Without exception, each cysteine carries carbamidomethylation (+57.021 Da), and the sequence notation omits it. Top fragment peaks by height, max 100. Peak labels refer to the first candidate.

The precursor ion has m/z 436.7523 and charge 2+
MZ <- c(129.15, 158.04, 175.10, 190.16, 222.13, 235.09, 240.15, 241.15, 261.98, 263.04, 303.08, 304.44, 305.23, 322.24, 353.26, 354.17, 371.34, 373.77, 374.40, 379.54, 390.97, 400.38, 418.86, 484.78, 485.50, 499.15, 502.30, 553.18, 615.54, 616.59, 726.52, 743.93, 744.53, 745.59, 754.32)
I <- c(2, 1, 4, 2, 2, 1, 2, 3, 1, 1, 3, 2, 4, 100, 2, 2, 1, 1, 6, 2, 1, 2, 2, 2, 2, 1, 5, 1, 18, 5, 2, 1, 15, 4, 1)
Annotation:
175.10: y1
303.08: y3
374.40: y4
502.30: y5
615.54: y6
744.53: y7
241.15: b2-17
616.59: y6 13C
745.59: y7 13C
Putative peptide: KELQAAGR
How sure: confident
Elemental formula: C36H65N13O12; Precursor mass error: +2.8 ppm; Matched intensity: 31%; Cleavages seen: 6 of 7; Source protein: Glucose-6-phosphate isomerase (GPI, Q3ZBD7); Residues: 447-454

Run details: Source species: Bos taurus. Conditions of this sample: material: brain cortex; health: healthy; treatment: aged (16-24 years). Proteolysis was carried out with trypsin. Fragmentation was carried out by CID, with LTQ Orbitrap as the instrument. The fragment scans are low resolution (about ±0.5 m/z).